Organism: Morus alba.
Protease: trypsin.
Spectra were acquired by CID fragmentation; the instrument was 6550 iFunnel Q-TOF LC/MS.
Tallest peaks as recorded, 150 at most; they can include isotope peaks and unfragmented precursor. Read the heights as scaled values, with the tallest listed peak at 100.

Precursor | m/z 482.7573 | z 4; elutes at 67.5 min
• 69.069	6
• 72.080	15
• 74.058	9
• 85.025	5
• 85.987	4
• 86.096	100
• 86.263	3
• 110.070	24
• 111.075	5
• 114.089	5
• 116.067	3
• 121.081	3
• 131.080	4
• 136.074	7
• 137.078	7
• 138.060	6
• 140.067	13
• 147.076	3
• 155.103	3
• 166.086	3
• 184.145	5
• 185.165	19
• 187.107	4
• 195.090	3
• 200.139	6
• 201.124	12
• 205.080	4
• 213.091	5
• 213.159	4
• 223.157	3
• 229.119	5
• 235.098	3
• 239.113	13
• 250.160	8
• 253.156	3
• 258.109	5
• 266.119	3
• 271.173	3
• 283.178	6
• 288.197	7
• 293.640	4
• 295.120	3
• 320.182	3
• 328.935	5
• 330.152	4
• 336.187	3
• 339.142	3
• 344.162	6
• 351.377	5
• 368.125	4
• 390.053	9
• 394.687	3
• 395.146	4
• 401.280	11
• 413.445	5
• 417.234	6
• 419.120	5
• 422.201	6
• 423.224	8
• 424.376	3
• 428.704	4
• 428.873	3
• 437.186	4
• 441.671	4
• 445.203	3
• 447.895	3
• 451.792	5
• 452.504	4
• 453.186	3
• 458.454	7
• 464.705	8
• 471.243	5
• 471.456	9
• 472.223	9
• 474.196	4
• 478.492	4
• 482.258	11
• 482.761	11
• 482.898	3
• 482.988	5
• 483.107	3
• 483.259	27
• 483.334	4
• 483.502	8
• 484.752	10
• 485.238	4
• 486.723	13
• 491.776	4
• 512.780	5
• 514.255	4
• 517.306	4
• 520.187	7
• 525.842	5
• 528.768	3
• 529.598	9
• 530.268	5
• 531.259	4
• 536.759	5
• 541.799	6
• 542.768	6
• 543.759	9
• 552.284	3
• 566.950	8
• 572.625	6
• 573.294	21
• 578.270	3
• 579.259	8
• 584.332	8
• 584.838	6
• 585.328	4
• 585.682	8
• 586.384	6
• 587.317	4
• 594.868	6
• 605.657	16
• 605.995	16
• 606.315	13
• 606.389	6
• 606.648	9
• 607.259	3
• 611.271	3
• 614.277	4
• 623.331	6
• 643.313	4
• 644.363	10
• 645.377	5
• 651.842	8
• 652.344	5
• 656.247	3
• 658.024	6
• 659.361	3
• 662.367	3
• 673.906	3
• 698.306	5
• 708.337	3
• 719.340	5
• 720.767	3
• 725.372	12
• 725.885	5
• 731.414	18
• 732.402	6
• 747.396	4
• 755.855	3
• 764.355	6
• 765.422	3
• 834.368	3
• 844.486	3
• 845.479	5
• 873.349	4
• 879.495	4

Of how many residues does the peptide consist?
17 residues long.

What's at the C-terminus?
R, arginine.

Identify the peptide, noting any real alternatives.
IVEHFGYTHLSAGDLLR
Probability correct: 99%

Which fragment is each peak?
ion	m/z
V immonium	72.08
T immonium	74.06
L/I immonium	86.10
H immonium	110.07
H immonium iso1	111.08
Y immonium	136.07
a2	185.17
b2	213.16
y2-17	271.17
y2	288.20
y3	401.28
b11^3	428.87
precursor-17^4	478.49
y14^3	529.60
y10^2	541.80
b9^2	542.77
y15^3	572.63
y11^2	623.33
y6	644.36
y12^2	651.84
y12^2 iso1	652.34
y13^2	725.37
y7	731.41
b14^2	764.36
y8	844.49

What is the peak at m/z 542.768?
That peak, m/z 542.768, is b9^2: the first 9 residues (IVEHFGYTH), charge 2+.

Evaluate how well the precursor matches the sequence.
Calculated m/z 482.7561 implies an error of +2.5 ppm.

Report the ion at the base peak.
m/z 86.096, ion L/I immonium, the immonium ion of leucine or isoleucine.

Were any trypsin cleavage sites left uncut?
Missed cleavages: none.